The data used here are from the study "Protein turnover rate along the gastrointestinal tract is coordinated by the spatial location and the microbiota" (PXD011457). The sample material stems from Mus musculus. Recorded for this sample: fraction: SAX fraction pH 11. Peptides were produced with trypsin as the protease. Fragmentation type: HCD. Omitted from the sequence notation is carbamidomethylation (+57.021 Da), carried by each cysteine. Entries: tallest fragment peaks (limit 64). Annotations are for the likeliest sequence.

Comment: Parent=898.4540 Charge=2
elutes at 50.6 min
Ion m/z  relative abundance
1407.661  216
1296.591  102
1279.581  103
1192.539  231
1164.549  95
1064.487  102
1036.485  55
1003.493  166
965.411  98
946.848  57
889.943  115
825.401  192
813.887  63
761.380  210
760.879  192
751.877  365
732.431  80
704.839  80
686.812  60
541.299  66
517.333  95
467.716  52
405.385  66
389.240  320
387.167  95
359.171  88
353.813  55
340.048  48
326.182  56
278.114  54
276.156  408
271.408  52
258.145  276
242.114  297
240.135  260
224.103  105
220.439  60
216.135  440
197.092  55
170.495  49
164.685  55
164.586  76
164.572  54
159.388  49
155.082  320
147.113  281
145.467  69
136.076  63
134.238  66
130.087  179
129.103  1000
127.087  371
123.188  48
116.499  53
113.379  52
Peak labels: [(147.11, "y1+ +K"), (276.16, "y2+ +E"), (389.24, "y3+ +I"), (517.33, "y4+ +K"), (732.43, "y6+ +QS"), (155.08, "b2+ +GP"), (242.11, "b3+ +S"), (965.41, "b9+"), (1064.49, "b10+ +V"), (1192.54, "b11+ +Q"), (1279.58, "b12+ +S"), (1407.66, "b13+ +K"), (760.88, "b14++ +I"), (825.40, "b15++ +E"), (129.10, "y1-H2O+"), (130.09, "y1-NH3+"), (258.15, "y2-H2O+"), (224.10, "b3-H2O+"), (387.17, "b4-H2O+"), (751.88, "b14-H2O++"), (127.09, "a2+"), (1036.49, "a10+"), (1164.55, "a11+"), (889.94, "prec-NH3++"), (216.14, "SK internal"), (136.08, "immonium Y"), (761.38, "b14++ 13C")]
Sequences that fit:
1. GPSYGMSREVQSKIEK - confident
Error: +0.0 ppm; Protein: Transgelin (Tagln, P37804); Organism: Mus musculus; Residues whose order the peaks leave open: G1-P2, Y4-E9